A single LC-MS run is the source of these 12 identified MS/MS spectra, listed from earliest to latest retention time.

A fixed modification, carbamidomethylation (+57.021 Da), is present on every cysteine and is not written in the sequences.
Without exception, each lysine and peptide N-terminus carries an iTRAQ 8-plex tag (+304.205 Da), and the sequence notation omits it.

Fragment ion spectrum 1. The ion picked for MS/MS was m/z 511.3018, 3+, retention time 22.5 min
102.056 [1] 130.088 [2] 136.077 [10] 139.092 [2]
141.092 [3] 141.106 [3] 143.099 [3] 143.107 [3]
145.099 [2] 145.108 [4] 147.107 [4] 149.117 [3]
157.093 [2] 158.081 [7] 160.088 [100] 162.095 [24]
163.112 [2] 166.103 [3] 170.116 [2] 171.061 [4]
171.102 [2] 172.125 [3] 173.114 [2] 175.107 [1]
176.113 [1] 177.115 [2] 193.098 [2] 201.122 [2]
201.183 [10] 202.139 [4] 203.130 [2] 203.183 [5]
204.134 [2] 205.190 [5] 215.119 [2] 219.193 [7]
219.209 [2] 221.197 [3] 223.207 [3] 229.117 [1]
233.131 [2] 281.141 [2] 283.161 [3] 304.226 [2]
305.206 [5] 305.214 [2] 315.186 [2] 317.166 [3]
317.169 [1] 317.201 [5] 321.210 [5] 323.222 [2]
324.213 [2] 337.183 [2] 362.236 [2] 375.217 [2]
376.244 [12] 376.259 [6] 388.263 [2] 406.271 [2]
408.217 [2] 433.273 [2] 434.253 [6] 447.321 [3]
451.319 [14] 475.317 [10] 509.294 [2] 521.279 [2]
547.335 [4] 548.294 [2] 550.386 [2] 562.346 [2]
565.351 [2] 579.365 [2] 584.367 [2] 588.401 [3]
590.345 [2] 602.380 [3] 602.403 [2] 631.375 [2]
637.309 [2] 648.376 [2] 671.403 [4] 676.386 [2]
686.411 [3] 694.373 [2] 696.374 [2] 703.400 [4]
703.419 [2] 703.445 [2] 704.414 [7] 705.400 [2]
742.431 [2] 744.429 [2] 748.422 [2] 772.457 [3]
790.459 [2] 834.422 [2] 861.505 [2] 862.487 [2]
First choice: EIRSYQK, probability 0.90
Formula: C54[13C]14H114N18[15N]2O19 | Source protein: Histone H3mm18 (A0A8X6EH29)
What each peak is: 451.319 y1, 136.077 imm. Y, 434.253 b1, 547.335 b2, 772.457 b4-H2O, 686.411 b3-NH3, 562.346 y2-NH3, 579.365 y2, 703.445 b3, 790.459 b4, 742.431 y3, 102.056 imm. E

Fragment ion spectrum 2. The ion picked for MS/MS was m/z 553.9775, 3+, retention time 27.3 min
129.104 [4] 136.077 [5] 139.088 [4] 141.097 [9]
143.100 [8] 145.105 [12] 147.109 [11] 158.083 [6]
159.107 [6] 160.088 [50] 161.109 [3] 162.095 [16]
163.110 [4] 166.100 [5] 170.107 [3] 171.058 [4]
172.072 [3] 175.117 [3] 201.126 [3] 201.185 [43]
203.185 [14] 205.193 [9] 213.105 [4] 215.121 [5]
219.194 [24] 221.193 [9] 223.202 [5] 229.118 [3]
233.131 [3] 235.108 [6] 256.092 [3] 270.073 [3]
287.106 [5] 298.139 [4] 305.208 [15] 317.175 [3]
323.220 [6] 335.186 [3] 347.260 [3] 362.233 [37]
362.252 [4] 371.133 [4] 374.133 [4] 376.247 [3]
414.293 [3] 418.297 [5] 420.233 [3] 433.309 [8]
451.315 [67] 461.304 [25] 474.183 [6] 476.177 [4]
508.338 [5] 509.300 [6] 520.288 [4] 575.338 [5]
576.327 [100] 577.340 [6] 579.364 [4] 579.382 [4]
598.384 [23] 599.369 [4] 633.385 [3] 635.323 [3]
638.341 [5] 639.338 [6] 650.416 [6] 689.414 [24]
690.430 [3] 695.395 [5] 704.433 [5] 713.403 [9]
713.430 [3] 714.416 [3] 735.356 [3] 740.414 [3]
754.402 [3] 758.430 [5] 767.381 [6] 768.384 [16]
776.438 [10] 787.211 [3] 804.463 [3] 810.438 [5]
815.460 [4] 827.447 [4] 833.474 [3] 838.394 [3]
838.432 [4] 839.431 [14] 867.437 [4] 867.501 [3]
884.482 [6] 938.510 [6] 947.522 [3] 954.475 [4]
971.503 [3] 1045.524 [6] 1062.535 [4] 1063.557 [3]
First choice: GVDLSGNDFK, probability 0.99
Formula: C59[13C]14H118N18[15N]2O23 | Source protein: Protein flightless-1 homolog (Flii, Q9JJ28)
What each peak is: 576.327 b3, 451.315 y1, 362.233 b1, 461.304 b2, 689.414 b4, 598.384 y2, 776.438 b5, 713.403 y3, 433.309 a2, 884.482 y5, 1045.524 b8-NH3, 810.438 y4-NH3, 695.395 y3-H2O, 758.430 b5-H2O, 867.437 y5-NH3, 815.460 b6-H2O, 827.447 y4, 1062.535 b8, 954.475 y6-NH3, 971.503 y6, 172.072 GN internal, 947.522 b7, 833.474 b6, 229.118 DL internal

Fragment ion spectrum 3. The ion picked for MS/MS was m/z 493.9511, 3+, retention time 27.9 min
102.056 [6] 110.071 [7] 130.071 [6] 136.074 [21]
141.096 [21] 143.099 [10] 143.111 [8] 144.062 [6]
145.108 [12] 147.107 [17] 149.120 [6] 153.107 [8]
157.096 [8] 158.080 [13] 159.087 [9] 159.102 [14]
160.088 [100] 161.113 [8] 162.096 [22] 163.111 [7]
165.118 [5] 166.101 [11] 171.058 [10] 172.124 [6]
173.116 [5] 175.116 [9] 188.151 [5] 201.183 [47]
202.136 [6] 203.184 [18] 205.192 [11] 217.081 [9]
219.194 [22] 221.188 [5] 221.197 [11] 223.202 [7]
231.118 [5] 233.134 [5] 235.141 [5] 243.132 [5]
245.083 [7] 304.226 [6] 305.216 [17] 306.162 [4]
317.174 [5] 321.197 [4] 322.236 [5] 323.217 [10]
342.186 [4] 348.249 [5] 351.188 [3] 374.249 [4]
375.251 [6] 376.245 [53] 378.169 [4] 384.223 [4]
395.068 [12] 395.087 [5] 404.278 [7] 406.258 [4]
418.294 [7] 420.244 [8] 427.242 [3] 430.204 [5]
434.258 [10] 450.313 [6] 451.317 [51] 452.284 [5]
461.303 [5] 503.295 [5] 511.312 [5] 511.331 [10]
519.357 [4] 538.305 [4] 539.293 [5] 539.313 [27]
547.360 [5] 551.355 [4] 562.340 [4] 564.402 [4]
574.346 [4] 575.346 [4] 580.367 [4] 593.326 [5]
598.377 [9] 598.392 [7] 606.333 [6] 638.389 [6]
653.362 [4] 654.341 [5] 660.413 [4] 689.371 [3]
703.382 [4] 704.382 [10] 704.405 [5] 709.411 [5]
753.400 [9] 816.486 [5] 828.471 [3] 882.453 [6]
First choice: AYVDEFK, probability 0.90
Formula: C55[13C]14H106N14[15N]2O19 | Source protein: Aminopeptidase B (Rnpep, Q8VCT3)
What each peak is: 376.245 b1, 451.317 y1, 539.313 b2, 136.074 imm. Y, 753.400 b4, 598.392 y2, 638.389 b3, 102.056 imm. E, 882.453 b5, 348.249 a1, 511.312 a2, 709.411 y3-H2O, 378.169 YVD internal

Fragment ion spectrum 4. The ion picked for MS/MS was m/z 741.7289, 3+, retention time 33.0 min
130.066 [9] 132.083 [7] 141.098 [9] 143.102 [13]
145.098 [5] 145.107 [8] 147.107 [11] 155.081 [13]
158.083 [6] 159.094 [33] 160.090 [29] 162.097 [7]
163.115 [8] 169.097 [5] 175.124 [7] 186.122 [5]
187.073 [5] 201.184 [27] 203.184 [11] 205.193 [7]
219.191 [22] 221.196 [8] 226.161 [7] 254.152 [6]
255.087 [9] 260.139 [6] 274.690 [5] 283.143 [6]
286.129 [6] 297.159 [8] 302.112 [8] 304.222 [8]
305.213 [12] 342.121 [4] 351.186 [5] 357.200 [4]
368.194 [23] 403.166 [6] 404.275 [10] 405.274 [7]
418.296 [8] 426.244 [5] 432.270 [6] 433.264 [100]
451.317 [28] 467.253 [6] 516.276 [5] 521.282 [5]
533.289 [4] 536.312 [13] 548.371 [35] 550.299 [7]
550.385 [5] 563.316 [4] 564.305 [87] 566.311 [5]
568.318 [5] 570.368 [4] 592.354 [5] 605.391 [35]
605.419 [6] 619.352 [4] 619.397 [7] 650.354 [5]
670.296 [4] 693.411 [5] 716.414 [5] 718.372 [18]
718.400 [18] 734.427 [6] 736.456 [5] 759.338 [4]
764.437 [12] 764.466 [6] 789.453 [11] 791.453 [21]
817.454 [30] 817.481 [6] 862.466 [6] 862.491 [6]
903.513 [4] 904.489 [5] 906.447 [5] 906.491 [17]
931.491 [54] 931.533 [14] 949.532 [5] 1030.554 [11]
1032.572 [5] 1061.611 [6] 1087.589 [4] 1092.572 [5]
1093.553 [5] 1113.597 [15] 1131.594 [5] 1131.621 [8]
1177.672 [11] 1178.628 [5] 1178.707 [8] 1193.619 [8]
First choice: QMPGVNVTWDGEGPK, probability 0.99
Formula: C84[13C]14H155N25[15N]2O29S | Source protein: Pyruvate dehydrogenase protein X component, mitochondrial (Pdhx, Q8BKZ9)
What each peak is: 433.264 b1, 564.305 b2, 931.491 b6, 548.371 y2, 605.391 y3, 159.094 imm. W, 817.454 b5, 451.317 y1, 368.194 PGVN internal, 791.453 y5, 718.400 b4, 906.491 y6, 1113.597 b8-H2O, 536.312 a2, 155.081 PG internal, 305.213 intact tag, 1030.554 b7, 789.453 a5, 1131.621 b8, 1193.619 y8, 302.112 WD internal, 405.274 a1, 226.161 y1^2, 734.427 y4, 254.152 PGV internal, 1092.572 y7, 187.073 GE internal, 274.690 y2^2, 716.414 y4-H2O

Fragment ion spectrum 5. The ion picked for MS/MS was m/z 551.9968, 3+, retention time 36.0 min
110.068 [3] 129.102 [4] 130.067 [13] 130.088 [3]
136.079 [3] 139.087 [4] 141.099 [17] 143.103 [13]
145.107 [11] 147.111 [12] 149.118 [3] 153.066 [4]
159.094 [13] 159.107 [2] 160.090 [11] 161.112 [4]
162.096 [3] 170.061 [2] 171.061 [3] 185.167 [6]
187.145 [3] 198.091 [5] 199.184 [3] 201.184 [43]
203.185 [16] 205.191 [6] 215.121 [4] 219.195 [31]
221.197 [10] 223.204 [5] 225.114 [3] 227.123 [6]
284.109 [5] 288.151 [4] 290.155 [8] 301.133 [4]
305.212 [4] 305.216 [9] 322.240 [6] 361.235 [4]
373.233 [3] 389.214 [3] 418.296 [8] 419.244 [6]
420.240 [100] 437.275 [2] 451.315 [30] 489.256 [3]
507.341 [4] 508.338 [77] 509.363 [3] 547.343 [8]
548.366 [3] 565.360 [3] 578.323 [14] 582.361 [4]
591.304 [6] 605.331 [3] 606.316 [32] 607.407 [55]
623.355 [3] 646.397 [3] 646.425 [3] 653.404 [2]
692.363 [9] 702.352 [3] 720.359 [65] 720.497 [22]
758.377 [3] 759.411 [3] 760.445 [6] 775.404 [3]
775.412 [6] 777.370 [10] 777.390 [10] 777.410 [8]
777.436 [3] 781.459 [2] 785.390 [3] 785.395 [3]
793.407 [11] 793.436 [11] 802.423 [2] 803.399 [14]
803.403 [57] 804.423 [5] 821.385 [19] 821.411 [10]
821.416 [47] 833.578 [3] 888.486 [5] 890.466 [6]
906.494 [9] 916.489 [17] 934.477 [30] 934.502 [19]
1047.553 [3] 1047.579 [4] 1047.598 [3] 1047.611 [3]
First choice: DWNTLIVGK, probability 0.99
Formula: C62[13C]14H124N18[15N]2O20 | Source protein: Protein arginine N-methyltransferase 5 (Prmt5, Q8CIG8)
What each peak is: 420.240 b1, 508.338 y2, 720.359 b3, 607.407 y3, 606.316 b2, 451.315 y1, 720.497 y4, 934.502 b5, 916.489 b5-H2O, 578.323 a2, 803.399 b4-H2O, 159.094 imm. W, 821.411 b4, 692.363 a3, 906.494 a5, 1047.579 b6, 305.212 intact tag, 833.578 y5, 702.352 b3-H2O

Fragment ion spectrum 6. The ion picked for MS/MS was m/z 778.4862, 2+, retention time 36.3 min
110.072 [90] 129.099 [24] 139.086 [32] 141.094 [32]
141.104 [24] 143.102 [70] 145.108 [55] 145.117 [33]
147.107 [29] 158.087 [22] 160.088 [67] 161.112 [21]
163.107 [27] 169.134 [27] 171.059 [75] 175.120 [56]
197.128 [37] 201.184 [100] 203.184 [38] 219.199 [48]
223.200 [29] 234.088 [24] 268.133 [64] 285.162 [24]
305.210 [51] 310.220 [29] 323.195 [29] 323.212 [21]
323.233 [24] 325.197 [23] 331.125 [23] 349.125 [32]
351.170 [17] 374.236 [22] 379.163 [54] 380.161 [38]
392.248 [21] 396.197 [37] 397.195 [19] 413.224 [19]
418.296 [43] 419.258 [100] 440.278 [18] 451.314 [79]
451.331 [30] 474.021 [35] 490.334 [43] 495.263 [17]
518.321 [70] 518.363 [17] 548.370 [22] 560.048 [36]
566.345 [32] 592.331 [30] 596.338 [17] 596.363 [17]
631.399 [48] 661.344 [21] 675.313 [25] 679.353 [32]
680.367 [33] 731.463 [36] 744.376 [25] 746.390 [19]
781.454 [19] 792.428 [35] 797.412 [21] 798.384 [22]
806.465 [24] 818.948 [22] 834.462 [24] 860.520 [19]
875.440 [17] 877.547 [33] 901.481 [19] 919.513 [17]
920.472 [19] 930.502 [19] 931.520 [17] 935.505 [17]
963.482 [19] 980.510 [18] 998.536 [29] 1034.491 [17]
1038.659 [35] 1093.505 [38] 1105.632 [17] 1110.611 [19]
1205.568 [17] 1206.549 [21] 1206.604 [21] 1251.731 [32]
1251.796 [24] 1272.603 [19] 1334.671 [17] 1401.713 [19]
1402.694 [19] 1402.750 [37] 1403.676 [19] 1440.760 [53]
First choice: NVIFVIDK, probability 0.90
Formula: C59[13C]14H122N16[15N]2O18
What each peak is: 419.258 b1, 451.314 y1, 518.321 b2, 631.399 b3, 490.334 a2, 1038.659 y6, 877.547 b5, 566.345 y2, 860.520 b5-NH3

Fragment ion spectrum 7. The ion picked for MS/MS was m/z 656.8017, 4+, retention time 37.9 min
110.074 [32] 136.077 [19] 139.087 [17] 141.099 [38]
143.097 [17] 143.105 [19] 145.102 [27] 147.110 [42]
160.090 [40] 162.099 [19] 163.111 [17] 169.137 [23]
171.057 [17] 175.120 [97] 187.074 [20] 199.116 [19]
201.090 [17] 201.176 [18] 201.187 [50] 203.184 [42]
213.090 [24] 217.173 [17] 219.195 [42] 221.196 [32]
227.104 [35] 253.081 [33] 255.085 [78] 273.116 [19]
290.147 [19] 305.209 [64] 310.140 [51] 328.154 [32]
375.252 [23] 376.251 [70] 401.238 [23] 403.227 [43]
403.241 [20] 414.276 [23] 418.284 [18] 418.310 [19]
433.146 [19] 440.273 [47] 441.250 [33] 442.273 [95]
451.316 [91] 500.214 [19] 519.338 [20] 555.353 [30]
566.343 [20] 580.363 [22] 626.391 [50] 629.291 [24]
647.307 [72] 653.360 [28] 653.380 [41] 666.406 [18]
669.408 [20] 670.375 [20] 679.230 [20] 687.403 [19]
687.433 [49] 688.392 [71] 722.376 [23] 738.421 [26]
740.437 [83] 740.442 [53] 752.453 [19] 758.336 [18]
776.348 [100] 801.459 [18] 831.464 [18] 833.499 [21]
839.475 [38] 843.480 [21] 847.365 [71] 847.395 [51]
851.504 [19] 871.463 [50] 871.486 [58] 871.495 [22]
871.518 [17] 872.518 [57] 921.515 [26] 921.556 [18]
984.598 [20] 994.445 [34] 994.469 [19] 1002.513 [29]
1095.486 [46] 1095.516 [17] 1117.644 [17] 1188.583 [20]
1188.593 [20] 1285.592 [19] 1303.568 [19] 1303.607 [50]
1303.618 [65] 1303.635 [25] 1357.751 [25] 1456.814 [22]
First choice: HLANMMGEDPETFAEEDIDR, probability 0.99
Formula: C103[13C]7H170N29[15N]O40S2 | Source protein: Small ribosomal subunit protein uS9m (Mrps9, Q9D7N3)
What each peak is: 776.348 y6, 175.120 y1, 442.273 b1, 740.437 b4, 647.307 y5, 847.365 y7, 871.486 b5, 1303.607 b9, 626.391 b3, 1095.486 y9, 403.227 y3, 994.445 y8, 110.074 imm. H, 555.353 b2, 1002.513 b6, 629.291 y5-H2O, 414.276 a1, 843.480 a5, 1188.583 b8, 273.116 y2-NH3, 1285.592 b9-H2O, 290.147 y2, 1303.568 y11-H2O, 758.336 y6-H2O
Probable second peptide in the scan: APSQLALFSVSDK, charge 3, m/z 657.72; its peaks: 451.316 y1, 566.343 y2, 653.380 y3, 688.392 b4, 839.475 y5, 872.518 b6

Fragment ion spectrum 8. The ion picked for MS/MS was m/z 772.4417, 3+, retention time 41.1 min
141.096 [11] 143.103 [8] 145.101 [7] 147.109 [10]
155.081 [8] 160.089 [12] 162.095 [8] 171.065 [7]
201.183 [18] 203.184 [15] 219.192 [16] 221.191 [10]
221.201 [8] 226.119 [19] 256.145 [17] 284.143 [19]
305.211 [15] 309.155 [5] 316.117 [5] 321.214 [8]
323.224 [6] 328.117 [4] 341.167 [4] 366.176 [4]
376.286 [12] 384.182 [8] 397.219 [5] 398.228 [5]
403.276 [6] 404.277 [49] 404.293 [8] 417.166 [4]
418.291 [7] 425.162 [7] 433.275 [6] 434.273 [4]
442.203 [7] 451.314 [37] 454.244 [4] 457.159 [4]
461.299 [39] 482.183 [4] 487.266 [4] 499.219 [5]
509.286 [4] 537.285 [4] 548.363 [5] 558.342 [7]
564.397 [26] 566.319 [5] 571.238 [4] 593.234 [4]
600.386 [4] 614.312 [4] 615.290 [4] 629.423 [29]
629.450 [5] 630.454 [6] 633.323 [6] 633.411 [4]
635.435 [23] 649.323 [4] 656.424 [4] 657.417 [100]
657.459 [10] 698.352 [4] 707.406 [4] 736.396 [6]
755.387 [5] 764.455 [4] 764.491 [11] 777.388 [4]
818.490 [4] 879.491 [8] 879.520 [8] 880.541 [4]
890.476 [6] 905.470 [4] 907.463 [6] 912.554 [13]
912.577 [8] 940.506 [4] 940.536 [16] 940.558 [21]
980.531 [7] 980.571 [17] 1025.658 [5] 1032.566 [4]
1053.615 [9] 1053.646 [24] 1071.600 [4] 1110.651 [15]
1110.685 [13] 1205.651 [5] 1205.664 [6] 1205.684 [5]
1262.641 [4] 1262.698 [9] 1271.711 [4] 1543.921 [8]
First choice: VGPVPWLGPQTDEAIK, probability 0.99
Formula: C93[13C]14H171N25[15N]2O29 | Source protein: Ferrochelatase, mitochondrial (Fech, P22315)
What each peak is: 657.417 b4, 404.277 b1, 461.299 b2, 451.314 y1, 629.423 a4, 564.397 y2, 1053.646 b7, 635.435 y3, 940.558 b6, 226.119 PQ internal, 980.571 y6, 305.211 intact tag, 1110.651 b8, 912.554 a6, 376.286 a1, 764.491 y4, 1262.698 y9, 155.081 GP internal, 879.491 y13^2, 879.520 y5, 1205.664 y8, 397.219 PWL internal, 454.244 PWLG internal, 571.238 PQTDE internal

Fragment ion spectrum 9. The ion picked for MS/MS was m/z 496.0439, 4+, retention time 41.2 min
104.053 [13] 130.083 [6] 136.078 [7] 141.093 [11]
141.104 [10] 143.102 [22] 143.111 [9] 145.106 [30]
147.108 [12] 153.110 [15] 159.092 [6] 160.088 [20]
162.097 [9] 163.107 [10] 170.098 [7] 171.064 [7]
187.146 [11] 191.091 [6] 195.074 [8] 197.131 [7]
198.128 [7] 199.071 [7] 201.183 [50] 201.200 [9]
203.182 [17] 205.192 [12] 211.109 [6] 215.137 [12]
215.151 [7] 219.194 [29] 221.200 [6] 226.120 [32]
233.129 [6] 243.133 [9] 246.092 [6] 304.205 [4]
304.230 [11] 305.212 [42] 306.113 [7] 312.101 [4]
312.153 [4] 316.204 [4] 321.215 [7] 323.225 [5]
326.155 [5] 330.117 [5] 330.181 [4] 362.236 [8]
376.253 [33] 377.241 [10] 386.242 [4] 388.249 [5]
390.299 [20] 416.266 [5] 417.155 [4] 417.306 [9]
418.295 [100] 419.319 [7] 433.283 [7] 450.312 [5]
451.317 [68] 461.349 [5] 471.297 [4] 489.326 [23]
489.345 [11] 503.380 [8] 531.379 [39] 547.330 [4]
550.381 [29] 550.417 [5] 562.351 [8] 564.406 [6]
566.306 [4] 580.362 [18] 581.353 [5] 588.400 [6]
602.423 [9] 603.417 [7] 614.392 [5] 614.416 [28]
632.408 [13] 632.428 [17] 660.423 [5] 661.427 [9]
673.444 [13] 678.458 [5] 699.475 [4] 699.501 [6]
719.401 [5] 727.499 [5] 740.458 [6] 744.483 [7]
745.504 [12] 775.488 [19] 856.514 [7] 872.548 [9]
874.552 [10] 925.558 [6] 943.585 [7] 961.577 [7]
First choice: ILTLESMNPQVK, probability 0.99
Formula: C74[13C]14H153N21[15N]2O25S | Source protein: Alanine aminotransferase 2 (Gpt2, Q8BGT5)
What each peak is: 418.295 b1, 451.317 y1, 305.212 intact tag, 531.379 b2, 550.381 y2, 614.416 b3-H2O, 390.299 a1, 775.488 y4, 632.428 b3, 104.053 imm. M, 745.504 b4, 874.552 b5, 661.427 y3-NH3, 503.380 a2, 943.585 b6-H2O, 961.577 b6, 727.499 b4-H2O, 678.458 y3, 388.249 y4^2

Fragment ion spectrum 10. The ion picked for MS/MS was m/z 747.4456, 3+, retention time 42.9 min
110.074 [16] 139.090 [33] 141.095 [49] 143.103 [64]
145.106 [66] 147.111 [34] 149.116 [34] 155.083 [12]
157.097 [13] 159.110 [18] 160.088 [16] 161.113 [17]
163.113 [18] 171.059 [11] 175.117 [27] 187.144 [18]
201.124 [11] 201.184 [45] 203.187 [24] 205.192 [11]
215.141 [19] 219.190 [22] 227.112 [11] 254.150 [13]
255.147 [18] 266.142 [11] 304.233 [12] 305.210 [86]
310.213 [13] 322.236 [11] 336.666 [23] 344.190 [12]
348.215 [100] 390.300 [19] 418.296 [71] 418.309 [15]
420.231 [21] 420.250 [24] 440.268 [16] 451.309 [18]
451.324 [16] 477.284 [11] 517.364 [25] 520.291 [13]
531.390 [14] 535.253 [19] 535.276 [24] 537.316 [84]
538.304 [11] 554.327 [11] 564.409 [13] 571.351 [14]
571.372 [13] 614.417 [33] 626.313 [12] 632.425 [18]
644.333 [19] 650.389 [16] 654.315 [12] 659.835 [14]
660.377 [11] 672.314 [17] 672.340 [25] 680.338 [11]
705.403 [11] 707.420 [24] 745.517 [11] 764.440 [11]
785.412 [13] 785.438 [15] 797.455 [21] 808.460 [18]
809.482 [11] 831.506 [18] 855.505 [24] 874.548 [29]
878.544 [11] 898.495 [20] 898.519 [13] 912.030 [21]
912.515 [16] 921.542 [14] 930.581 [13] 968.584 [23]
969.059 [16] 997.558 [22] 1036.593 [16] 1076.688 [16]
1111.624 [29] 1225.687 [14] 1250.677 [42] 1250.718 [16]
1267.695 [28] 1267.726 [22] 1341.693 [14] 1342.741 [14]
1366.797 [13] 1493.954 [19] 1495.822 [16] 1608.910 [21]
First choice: LLTLEVPGVAESRPSVLR, probability 0.90
Formula: C93[13C]7H174N27[15N]O29 | Source protein: Putative helicase MOV-10 (Mov10, P23249)
What each peak is: 418.296 b1, 1250.677 y12-NH3, 614.417 b3-H2O, 874.548 b5, 175.117 y1, 997.558 y9-NH3, 1267.726 y12, 912.030 y17^2, 797.455 y7-NH3, 1608.910 y15, 390.300 a1, 632.425 b3, 1495.822 y14, 531.390 b2, 571.351 y5, 1366.797 y13, 554.327 y5-NH3, 745.517 b4

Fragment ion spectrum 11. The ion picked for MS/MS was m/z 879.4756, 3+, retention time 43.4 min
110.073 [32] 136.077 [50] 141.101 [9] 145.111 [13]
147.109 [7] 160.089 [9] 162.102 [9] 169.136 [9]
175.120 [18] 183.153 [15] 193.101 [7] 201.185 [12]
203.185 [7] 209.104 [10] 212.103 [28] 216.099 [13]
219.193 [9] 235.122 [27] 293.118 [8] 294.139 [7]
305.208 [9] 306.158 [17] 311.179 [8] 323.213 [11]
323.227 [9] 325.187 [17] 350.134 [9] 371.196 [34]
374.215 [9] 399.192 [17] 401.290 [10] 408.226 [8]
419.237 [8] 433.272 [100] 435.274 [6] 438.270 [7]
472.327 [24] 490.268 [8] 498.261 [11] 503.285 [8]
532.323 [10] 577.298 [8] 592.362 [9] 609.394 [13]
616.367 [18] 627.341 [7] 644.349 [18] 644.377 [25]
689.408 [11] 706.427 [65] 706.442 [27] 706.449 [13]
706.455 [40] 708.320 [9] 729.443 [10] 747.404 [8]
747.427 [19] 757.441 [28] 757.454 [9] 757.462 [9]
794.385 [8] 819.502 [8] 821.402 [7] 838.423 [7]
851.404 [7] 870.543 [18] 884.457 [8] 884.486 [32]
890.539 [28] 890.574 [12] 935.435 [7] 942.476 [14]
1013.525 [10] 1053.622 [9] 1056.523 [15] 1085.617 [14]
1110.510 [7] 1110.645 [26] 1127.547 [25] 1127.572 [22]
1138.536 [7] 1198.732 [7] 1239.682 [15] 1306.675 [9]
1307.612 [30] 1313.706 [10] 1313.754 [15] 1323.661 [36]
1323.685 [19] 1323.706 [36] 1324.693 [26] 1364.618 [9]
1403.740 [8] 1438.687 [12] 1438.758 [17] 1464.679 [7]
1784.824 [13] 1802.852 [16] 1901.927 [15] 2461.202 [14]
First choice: QPNIISQLDPVNEHMLNTIR, probability 0.99
Formula: C107[13C]7H190N33[15N]O35S | Source protein: ATP-dependent RNA helicase A (Dhx9, O70133)
What each peak is: 433.272 b1, 110.073 imm. H, 884.486 y7, 1324.693 y11 iso1, 644.377 b3, 1127.572 y9, 1323.685 y11, 747.427 y6, 870.543 b5, 616.367 y5, 175.120 y1, 325.187 PNI internal, 1313.754 b9, 1085.617 b7, 1438.687 y12, 498.261 y8-H2O^2, 1013.525 y8, 374.215 y6^2, 1306.675 y11-NH3, 708.320 PVNEHM internal, 757.454 b4, 503.285 y4, 438.270 PNII internal, 1198.732 b8, 627.341 b3-NH3

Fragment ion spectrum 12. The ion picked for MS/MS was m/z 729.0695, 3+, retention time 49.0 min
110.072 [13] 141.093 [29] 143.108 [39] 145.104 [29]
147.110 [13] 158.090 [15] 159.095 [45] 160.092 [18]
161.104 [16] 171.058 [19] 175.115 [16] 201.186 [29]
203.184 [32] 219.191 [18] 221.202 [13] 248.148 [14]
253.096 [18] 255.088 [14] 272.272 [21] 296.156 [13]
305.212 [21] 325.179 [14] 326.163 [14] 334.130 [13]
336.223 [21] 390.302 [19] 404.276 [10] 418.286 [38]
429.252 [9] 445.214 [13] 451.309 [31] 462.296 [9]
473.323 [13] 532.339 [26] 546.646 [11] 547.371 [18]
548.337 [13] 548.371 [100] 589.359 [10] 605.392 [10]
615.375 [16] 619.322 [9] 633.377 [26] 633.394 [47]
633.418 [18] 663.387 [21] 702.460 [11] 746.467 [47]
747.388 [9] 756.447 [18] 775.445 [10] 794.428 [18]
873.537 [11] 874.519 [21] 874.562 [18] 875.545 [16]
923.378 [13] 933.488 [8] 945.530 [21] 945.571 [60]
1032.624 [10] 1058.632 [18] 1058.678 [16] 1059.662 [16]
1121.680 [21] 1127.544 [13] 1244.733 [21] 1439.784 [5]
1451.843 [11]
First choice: INTLQAIWM(ox)MDPK, probability 0.85; INTLQAIWMM(ox)DPK, probability 0.10
Localization is not certain.
Formula: C84[13C]14H161N23[15N]2O26S2 | Source protein: Heat shock protein 75 kDa, mitochondrial (Trap1, Q9CQN1)
What each peak is, taking the likeliest candidate: 548.371 y2, 945.571 b6, 746.467 b4, 633.394 b3, 451.309 y1, 532.339 b2, 663.387 y3, 305.212 intact tag, 874.519 b5, 1244.733 b8, 390.302 a1, 794.428 y4, 1058.632 b7, 615.375 b3-H2O, 1127.544 y6, 605.392 a3

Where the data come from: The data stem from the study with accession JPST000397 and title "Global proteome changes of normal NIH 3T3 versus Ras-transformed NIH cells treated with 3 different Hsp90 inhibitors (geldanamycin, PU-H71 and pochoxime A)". In terms of species, the sample is from Mus musculus. Sample details: material: cultured fibroblast cells; time: 24 h treatment; medium: DMEM with 10% fetal bovine serum; mixed in run: normal NIH-3T3 and Ras-transformed NIH-3T3 cells treated with vehicle (DMSO), geldanamycin, PU-H71 or pochoxime A. The enzyme used for digestion was trypsin. The measurements were made on TripleTOF 5600.